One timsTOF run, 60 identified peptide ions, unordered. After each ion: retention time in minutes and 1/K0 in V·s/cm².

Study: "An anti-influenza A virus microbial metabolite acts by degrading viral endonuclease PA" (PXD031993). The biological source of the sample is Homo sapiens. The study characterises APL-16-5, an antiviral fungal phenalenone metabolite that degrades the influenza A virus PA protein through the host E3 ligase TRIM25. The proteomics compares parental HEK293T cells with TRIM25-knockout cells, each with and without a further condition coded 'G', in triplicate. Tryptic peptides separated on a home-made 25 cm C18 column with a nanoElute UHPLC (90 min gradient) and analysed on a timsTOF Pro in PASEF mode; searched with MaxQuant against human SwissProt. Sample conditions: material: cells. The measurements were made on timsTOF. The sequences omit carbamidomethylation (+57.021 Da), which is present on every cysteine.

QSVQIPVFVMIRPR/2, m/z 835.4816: 70.6 min, 1/K0 1.117
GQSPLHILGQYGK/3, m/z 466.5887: 40.7 min, 1/K0 0.757
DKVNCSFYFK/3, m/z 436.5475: 32.1 min, 1/K0 0.777
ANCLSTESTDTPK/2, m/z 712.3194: 12.3 min, 1/K0 1.034
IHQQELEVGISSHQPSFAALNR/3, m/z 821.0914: 44.0 min, 1/K0 0.975
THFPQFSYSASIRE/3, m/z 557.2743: 44.3 min, 1/K0 0.830
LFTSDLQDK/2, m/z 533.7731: 30.3 min, 1/K0 0.882
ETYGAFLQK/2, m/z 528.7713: 34.6 min, 1/K0 0.878
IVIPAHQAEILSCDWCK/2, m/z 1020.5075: 54.7 min, 1/K0 1.230
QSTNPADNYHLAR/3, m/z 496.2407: 17.0 min, 1/K0 0.820
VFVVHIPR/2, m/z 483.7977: 39.2 min, 1/K0 0.838
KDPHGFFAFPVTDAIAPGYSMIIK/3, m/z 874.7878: 80.0 min, 1/K0 1.020
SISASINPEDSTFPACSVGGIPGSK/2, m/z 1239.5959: 57.8 min, 1/K0 1.298
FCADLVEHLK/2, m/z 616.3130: 40.2 min, 1/K0 0.980
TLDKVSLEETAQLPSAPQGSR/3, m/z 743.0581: 42.1 min, 1/K0 0.912
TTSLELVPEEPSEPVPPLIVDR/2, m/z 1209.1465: 77.6 min, 1/K0 1.301
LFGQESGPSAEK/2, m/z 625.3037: 20.6 min, 1/K0 0.942
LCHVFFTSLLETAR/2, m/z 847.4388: 67.4 min, 1/K0 1.125
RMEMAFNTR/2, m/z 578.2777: 21.9 min, 1/K0 0.907
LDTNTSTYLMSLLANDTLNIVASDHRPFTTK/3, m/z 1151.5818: 87.9 min, 1/K0 1.275
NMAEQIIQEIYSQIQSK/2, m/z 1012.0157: 89.9 min, 1/K0 1.281
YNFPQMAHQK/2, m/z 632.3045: 24.2 min, 1/K0 0.970
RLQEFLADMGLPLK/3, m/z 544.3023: 73.2 min, 1/K0 0.832
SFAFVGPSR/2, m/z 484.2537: 39.2 min, 1/K0 0.820
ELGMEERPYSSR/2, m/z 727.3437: 18.8 min, 1/K0 1.018
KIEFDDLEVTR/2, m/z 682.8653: 42.6 min, 1/K0 0.997
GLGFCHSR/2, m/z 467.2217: 12.0 min, 1/K0 0.833
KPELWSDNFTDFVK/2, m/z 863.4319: 63.2 min, 1/K0 1.131
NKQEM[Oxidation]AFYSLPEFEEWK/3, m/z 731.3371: 65.1 min, 1/K0 0.901
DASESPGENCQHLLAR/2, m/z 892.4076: 20.1 min, 1/K0 1.082
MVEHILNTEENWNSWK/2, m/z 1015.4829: 51.5 min, 1/K0 1.187
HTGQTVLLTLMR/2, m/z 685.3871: 51.0 min, 1/K0 1.024
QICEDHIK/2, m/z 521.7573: 7.9 min, 1/K0 0.870
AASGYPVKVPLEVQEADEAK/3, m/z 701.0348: 44.1 min, 1/K0 0.838
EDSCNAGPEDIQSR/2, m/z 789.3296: 13.0 min, 1/K0 1.012
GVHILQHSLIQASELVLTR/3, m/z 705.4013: 63.4 min, 1/K0 0.993
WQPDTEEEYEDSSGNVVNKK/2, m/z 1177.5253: 27.2 min, 1/K0 1.329
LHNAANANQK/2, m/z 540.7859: 2.7 min, 1/K0 0.852
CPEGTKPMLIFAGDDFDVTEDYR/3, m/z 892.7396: 70.2 min, 1/K0 1.008
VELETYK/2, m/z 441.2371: 19.5 min, 1/K0 0.805
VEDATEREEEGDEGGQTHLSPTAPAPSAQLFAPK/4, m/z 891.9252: 43.5 min, 1/K0 1.147
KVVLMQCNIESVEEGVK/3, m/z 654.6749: 44.4 min, 1/K0 0.845
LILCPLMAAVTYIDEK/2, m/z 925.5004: 88.8 min, 1/K0 1.153
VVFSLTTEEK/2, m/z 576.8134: 41.6 min, 1/K0 0.920
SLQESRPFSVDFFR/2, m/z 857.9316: 60.0 min, 1/K0 1.118
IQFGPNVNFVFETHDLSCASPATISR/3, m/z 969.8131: 74.3 min, 1/K0 1.067
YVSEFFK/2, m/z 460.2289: 39.7 min, 1/K0 0.806
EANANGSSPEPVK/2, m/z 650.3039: 8.7 min, 1/K0 0.941
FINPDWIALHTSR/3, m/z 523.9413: 56.0 min, 1/K0 0.859
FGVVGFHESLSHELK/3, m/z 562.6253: 41.8 min, 1/K0 0.872
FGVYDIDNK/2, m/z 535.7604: 37.8 min, 1/K0 0.864
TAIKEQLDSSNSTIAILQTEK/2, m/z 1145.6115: 46.8 min, 1/K0 1.302
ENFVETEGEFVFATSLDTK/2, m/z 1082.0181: 79.5 min, 1/K0 1.247
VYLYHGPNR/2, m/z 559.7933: 16.3 min, 1/K0 0.901
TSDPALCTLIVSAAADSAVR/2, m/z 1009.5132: 75.0 min, 1/K0 1.195
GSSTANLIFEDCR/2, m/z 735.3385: 42.2 min, 1/K0 1.004
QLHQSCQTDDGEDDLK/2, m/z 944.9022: 9.2 min, 1/K0 1.104
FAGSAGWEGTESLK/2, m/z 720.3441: 38.4 min, 1/K0 0.999
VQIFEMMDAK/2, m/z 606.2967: 58.2 min, 1/K0 0.941
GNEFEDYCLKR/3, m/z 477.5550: 27.4 min, 1/K0 0.772